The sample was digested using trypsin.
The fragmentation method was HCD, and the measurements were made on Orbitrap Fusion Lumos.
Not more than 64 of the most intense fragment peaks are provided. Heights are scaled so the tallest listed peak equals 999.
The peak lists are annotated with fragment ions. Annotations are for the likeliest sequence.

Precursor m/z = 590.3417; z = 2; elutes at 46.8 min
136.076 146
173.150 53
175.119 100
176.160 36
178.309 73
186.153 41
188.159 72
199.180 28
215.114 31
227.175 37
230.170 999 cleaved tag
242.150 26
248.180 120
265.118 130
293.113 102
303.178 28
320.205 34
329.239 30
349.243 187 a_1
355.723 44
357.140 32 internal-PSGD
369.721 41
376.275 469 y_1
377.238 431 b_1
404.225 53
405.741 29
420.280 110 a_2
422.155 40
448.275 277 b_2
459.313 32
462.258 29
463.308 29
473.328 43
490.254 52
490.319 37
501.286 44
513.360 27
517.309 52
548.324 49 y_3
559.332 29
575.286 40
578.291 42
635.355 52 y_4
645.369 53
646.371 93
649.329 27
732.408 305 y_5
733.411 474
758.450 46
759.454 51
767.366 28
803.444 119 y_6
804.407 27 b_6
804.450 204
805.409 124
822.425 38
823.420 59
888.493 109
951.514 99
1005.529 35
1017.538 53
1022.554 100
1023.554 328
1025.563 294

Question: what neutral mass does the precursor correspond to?
1178.669 Da; that is (m/z − 1.00728) times 2.

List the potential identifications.
* [TMT6plex]-FAPSGDK[TMT6plex] - firm, 98%